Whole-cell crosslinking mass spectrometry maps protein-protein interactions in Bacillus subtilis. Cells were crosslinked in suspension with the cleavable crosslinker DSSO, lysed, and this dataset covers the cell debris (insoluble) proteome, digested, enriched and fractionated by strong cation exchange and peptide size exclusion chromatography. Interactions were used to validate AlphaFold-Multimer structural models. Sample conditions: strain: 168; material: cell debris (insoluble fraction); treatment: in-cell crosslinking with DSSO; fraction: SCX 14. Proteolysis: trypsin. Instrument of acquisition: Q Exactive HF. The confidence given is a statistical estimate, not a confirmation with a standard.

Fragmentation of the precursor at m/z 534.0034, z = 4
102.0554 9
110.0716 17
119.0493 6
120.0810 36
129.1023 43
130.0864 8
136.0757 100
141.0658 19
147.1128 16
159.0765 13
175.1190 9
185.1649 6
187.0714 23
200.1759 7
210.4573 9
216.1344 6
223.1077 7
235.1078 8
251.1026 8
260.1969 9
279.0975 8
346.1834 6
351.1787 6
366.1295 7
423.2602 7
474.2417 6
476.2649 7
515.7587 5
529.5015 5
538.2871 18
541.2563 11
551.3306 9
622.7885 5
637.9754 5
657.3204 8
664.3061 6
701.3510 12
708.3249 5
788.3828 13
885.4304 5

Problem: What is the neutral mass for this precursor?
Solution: Neutral mass: 2131.984 Da; formula: (m/z − 1.00728) × 4.

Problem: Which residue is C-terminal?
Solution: K = lysine.

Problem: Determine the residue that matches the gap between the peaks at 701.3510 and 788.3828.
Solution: The spacing of 87.0318 matches serine (S), whose residue mass is 87.0320.

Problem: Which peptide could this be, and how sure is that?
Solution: {"ADFSKPPHNSYTSYDYIK": "very high"}

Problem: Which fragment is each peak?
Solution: imm(H) at 110.07; imm(F) at 120.08; y1-H2O+ at 129.10; y1-NH3+ at 130.09; imm(Y) at 136.08; y1+ at 147.11; a2+ at 159.08; b2+ at 187.07; internal SK at 216.13; internal SY-CO at 223.11; internal FS at 235.11; internal SY at 251.10; y2+ at 260.20; internal YD at 279.10; y5++ at 351.18; internal SYD at 366.13; y3+ at 423.26; p-H2O++++ at 529.50; y4+ at 538.29; b10++ at 541.26; b11++ at 622.79; b12-H2O++ at 664.31; y5+ at 701.35; y6+ at 788.38

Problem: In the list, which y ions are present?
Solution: y1, y2, y3, y4, y5 and y6.

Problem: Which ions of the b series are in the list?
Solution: b2, b10 and b11.

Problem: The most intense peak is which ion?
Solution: m/z 136.0757 is identified as imm(Y), representing the immonium ion of tyrosine.